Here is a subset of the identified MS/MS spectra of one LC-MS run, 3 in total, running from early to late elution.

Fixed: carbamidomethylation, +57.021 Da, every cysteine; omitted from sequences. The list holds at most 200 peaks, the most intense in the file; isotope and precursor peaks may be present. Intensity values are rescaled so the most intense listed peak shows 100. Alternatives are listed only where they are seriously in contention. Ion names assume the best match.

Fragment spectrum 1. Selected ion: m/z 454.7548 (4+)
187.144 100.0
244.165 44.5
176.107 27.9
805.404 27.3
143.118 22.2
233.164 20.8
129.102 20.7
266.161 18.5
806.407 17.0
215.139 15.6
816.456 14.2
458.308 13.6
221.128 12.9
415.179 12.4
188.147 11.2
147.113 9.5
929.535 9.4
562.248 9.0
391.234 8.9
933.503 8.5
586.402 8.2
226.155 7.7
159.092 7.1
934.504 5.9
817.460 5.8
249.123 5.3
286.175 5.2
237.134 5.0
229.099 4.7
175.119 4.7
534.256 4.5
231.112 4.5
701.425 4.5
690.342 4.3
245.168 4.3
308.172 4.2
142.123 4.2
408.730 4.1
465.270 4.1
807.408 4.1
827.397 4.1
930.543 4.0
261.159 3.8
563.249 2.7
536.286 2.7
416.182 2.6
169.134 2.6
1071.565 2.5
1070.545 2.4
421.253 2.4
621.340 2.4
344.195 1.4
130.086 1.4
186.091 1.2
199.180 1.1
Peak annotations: y1-H2O = 129.102, y1-NH3 = 130.086, y1 = 147.113, imm(W) = 159.092, a2 = 187.144, a2 M+1 = 188.147, b2 = 215.139, int FT-CO = 221.128, y2-H2O = 226.155, int PM = 229.099, int FT-H2O = 231.112, int LF-CO = 233.164, int VH = 237.134, y2 = 244.165, y2 M+1 = 245.168, int FT = 249.123, int LF = 261.159, int HK = 266.161, int TLA = 286.175, int AVH = 308.172, b3-H2O = 344.195, y3 = 391.234, int PMW = 415.179, int PMW M+1 = 416.182, int LAVH = 421.253, int PMWF = 562.248, int PMWF M+1 = 563.249, y6 = 805.404, y6 M+1 = 806.407, y6 M+2 = 807.408, y7 = 933.503, y7 M+1 = 934.504
First choice: TLFTLAVHKPMWFPK
How sure: almost certain
Could also be: nothing close

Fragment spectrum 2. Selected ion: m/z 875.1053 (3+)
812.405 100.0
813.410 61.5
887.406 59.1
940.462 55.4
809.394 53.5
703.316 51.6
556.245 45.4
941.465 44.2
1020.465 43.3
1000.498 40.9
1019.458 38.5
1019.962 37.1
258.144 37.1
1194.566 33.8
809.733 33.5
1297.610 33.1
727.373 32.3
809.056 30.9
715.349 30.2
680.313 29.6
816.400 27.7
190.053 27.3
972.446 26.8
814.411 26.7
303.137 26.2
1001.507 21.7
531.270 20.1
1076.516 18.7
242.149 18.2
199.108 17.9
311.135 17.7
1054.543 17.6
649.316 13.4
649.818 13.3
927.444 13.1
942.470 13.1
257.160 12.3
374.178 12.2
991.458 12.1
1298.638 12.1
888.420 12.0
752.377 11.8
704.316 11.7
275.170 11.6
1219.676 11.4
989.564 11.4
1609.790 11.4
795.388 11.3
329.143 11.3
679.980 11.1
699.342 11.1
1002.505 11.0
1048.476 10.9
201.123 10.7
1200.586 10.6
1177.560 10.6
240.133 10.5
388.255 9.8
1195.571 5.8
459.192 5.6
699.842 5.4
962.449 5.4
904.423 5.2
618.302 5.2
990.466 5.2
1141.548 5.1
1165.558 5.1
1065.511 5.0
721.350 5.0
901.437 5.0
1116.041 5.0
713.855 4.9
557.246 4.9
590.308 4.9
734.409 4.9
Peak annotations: y2-H2O = 257.160, y2-NH3 = 258.144, y2 = 275.170, y3 = 388.255, int PTME = 459.192, int PPTME = 556.245, int PPTME M+1 = 557.246, y5 = 590.308, int PPTMEF = 703.316, int PPTMEF M+1 = 704.316, y6 = 727.373, y21+++ = 809.056, y21+++ M+1 = 809.394, y21+++ M+2 = 809.733, b15++ = 812.405, y7 = 887.406, b8 = 901.437, b17-NH3++ = 940.462, y17-NH3++ = 991.458, y8 = 1000.498, y8 M+1 = 1001.507, y8 M+2 = 1002.505, y18++ = 1065.511, y19++ = 1116.041, y10-NH3 = 1177.560, y10 = 1194.566, y10 M+1 = 1195.571, y14 = 1609.790
First choice: VVPPTMEFLSSIQGHICHSDIQK
How sure: almost certain
Could also be: nothing close
Likely interfering peptide: EAQINEIELQQASLLGAPPSPMQR, 3+, precursor 874.12. Ions: b3 = 329.143, y4 = 531.270, y5 = 618.302, b8 = 927.444

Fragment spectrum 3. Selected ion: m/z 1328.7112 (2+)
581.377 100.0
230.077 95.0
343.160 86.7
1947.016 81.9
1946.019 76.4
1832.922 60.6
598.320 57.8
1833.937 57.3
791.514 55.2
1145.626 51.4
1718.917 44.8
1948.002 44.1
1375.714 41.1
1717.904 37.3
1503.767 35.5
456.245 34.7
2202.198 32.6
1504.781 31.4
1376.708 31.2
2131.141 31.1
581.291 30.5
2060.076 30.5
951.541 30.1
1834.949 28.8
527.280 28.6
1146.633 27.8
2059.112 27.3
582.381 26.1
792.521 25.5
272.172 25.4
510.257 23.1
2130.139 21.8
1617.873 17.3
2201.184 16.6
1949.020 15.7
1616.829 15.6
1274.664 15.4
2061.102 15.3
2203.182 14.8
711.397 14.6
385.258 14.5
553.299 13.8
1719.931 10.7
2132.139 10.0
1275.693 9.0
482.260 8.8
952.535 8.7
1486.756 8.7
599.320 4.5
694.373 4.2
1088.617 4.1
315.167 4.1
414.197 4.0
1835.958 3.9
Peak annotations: b2 = 230.077, y2 = 272.172, a3 = 315.167, b3 = 343.160, y3 = 385.258, b4 = 456.245, b5-NH3 = 510.257, b5 = 527.280, b6-NH3 = 581.291, y5 = 581.377, y5 M+1 = 582.381, b6 = 598.320, b6 M+1 = 599.320, b7-NH3 = 694.373, b7 = 711.397, y7 = 791.514, y7 M+1 = 792.521, y8 = 951.541, y9 = 1088.617, y10 = 1145.626, y10 M+1 = 1146.633, y11 = 1274.664, y12 = 1375.714, y12 M+1 = 1376.708, y13-NH3 = 1486.756, y13 = 1503.767, y13 M+1 = 1504.781, y15 = 1717.904, y15 M+1 = 1718.917, y15 M+2 = 1719.931, y16 = 1832.922, y16 M+1 = 1833.937, y16 M+2 = 1834.949, y16 M+3 = 1835.958, y17 = 1946.019, y17 M+1 = 1947.016, y18 = 2059.112, y19 = 2130.139, y19 M+1 = 2131.141, y19 M+2 = 2132.139, y20 = 2201.184, y20 M+1 = 2202.198
First choice: DNLLAAILDTLQTEGHCPIPVLPR
How sure: almost certain
Could also be: nothing close

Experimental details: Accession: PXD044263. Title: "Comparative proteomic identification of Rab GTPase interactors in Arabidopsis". Taxonomy: Arabidopsis thaliana. Conditions of this sample: strain: Col-0; material: roots; treatment: naphthyl acetic acid; dose: 5 µM; time: 3 days after treatment (17 days growth); medium: 0.3x Murashige and Skoog, 1% sucrose, liquid; extract: anti-GFP co-immunoprecipitation of crosslinked microsomes. enzyme=trypsin. Measured on Q Exactive.